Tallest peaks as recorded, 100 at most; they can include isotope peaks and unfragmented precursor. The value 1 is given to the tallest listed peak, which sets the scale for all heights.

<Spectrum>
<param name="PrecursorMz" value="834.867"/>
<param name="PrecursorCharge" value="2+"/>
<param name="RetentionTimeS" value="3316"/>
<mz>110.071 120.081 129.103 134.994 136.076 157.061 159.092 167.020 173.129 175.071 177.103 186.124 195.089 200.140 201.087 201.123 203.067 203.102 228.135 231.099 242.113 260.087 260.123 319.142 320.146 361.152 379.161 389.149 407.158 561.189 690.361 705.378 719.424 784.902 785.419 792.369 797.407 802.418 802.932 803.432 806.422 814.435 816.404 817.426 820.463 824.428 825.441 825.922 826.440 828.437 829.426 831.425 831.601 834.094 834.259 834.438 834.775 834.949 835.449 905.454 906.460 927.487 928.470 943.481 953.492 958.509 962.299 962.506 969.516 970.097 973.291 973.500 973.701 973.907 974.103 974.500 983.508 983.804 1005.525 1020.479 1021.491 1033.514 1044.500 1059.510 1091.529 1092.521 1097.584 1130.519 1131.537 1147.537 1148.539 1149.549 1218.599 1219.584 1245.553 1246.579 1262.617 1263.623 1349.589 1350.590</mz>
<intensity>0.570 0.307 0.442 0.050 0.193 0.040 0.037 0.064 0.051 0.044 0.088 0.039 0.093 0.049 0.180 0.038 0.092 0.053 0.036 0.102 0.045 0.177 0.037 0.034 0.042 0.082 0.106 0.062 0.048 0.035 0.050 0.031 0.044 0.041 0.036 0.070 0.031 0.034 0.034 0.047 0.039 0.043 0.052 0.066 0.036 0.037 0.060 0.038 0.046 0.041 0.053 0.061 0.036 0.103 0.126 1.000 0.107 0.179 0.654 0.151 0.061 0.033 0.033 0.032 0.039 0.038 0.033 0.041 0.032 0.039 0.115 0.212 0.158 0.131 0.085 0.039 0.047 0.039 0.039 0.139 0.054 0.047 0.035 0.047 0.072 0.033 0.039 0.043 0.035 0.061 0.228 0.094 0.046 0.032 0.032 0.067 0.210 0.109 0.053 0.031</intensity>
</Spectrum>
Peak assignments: 320.146 -> y3 +TEA, 792.369 -> y7, 905.454 -> y8 +L, 1020.479 -> y9 +D, 1148.539 -> y11 +GA, 203.067 -> b2 +SD, 260.087 -> b3 +G, 407.158 -> b4 +F, 1246.579 -> b12, 1349.589 -> b13 +C, 201.087 -> y2-H2O, 1130.519 -> y11-H2O, 1245.553 -> y12-NH3, 389.149 -> b4-H2O, 175.071 -> a2, 379.161 -> a4, 319.142 -> internal GFN, 120.081 -> immonium F, 906.460 -> y8+i, 1021.491 -> y9+i, 1149.549 -> y11+i, 1350.590 -> b13+i
Suggested sequence: SDGFNGADLRNVCTEA - 99%
Modified residues: none; Cleavages seen: 9 of 15; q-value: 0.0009; Observed mass: 1667.719 Da

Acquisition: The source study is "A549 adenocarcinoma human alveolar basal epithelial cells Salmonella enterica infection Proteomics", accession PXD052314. The study's record names Escherichia coli and Homo sapiens. Recorded for this sample: strain: A549; material: cells. Prep note: protease digestion skipped. The peptide ions were fragmented by HCD; the mass spectrometer was Orbitrap Exploris 480.